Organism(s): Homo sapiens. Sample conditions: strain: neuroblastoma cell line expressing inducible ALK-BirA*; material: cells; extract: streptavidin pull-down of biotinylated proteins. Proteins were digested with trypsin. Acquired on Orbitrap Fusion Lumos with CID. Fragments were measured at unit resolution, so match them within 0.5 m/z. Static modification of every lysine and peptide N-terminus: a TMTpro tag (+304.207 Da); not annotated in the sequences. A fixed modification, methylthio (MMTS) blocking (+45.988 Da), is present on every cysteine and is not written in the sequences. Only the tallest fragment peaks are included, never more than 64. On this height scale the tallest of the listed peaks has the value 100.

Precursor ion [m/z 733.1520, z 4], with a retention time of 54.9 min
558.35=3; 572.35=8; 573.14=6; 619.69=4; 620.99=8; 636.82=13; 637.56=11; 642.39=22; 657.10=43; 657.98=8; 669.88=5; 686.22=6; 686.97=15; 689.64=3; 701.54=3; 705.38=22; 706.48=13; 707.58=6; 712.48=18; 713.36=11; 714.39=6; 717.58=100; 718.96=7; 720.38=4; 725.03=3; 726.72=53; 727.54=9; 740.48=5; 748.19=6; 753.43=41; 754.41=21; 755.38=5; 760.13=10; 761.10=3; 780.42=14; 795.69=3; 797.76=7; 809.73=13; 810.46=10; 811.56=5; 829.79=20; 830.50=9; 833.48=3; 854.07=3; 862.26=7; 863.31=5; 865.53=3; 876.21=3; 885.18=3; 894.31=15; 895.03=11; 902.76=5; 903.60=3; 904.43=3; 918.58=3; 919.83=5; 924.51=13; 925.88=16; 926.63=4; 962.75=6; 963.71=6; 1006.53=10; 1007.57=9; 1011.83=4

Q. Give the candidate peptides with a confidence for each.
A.
* GLYDGPVHEVM[+15.9949]VPAKPGSGAPAR, 0.99

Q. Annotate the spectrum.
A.
- y19³⁺, 726.72
- y11²⁺, 657.10
- b4, 753.43
- b4+i, 754.41
- y14²⁺, 829.79
- y8, 712.48
- y15²⁺, 894.31
- y13²⁺, 780.42
- b9²⁺, 636.82
- b12²⁺, 809.73
- b7, 1006.53
- b5, 810.46
- b11²⁺, 760.13
- b8²⁺, 572.35
- b5+i, 811.56
- y6, 558.35

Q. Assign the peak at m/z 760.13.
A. The signal at m/z 760.13 corresponds to b11²⁺, namely the first 11 residues (GLYDGPVHEVM), charge 2+.

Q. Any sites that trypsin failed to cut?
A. Missed cleavages: none.

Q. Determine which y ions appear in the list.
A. y6, y8, y11, y13, y14, y15 and y19.